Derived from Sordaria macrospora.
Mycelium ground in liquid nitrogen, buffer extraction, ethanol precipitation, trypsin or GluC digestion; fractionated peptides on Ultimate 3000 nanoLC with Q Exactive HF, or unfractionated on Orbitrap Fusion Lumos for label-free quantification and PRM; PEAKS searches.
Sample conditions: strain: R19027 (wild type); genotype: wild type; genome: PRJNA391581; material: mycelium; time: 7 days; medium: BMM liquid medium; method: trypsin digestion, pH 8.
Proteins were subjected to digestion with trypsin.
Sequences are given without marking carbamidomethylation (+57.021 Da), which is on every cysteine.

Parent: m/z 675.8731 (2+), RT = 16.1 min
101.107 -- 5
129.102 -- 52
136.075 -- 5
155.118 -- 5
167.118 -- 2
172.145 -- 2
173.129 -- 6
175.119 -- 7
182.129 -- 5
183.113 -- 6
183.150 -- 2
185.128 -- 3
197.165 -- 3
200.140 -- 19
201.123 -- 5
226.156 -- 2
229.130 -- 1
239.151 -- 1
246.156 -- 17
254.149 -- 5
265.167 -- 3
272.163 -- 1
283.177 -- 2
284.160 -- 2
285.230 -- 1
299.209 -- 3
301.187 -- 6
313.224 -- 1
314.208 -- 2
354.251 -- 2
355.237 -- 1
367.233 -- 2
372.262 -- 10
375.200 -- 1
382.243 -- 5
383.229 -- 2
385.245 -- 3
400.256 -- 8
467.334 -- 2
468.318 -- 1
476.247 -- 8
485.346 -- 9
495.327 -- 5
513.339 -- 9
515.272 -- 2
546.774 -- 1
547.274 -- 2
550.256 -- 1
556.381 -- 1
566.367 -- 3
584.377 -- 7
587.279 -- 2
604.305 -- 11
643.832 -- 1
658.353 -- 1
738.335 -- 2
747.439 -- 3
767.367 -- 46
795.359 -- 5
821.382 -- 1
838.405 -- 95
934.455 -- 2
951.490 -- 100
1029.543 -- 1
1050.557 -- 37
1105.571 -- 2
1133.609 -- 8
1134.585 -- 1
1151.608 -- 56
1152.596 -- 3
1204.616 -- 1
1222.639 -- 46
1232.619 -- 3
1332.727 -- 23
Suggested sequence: KATVLAYQTEAR (99%)
Modified residues: none; Theoretical neutral mass: 1349.7303 Da; Precursor mass error: +1.0 ppm; Explained intensity: 80%; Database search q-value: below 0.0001; Protein: Uncharacterized protein (SMACR_08074, A0A8S8ZPF5); Residues: 422-433; Measured neutral mass: 1349.732 Da
Peak assignments: a(1) at 101.107; imm Y at 136.075; a(2) at 172.145; internal TV-CO at 173.129; y(1) at 175.119; b(2)-H2O at 182.129; b(2)-NH3 at 183.113; internal LA at 185.128; b(2) at 200.140; internal TV at 201.123; y(2)-NH3 at 229.130; y(2) at 246.156; internal ATV-H2O at 254.149; internal ATV at 272.163; b(3)-H2O at 283.177; b(3)-NH3 at 284.160; b(3) at 301.187; internal TVL at 314.208; a(4) at 372.262; y(3) at 375.200; b(4)-H2O at 382.243; b(4)-NH3 at 383.229; internal ATVL at 385.245; b(4) at 400.256; y(4) at 476.247; a(5) at 485.346; b(5)-H2O at 495.327; b(5) at 513.339; a(6) at 556.381; b(6)-H2O at 566.367; b(6) at 584.377; y(5)-NH3 at 587.279; y(5) at 604.305; b(7) at 747.439; y(6) at 767.367; y(7)-NH3 at 821.382; y(7) at 838.405; y(8)-NH3 at 934.455; y(8) at 951.490; y(9) at 1050.557; y(10)-NH3 at 1134.585; y(10) at 1151.608; y(11) at 1222.639